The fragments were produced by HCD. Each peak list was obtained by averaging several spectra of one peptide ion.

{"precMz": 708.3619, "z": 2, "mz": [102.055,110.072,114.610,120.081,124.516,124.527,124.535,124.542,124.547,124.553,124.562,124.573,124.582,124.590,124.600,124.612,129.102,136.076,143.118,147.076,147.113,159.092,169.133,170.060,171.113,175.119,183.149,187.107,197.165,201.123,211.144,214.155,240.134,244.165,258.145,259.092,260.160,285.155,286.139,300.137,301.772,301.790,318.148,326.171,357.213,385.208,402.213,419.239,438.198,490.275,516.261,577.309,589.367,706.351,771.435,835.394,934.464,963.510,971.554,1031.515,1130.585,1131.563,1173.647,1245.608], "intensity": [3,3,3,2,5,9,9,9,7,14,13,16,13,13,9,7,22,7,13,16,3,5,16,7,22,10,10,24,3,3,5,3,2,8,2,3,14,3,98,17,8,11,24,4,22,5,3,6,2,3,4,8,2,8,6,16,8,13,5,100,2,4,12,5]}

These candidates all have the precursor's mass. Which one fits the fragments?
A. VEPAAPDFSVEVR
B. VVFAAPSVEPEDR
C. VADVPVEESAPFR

C

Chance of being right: 99%
Fragment assignments: immonium E at 102.055; immonium F at 120.081; a2 at 143.118; b2 at 171.113; y1 at 175.119; a3 at 258.145; int. EE at 259.092; b3 at 286.139; int. PVE at 326.171; a4 at 357.213; b4 at 385.208; y3-NH3 at 402.213; y3 at 419.239; y4 at 490.275; y9^2 at 516.261; y5 at 577.309; y6 at 706.351; y7 at 835.394; y8 at 934.464; y9 at 1031.515; y10 at 1130.585; y11 at 1245.608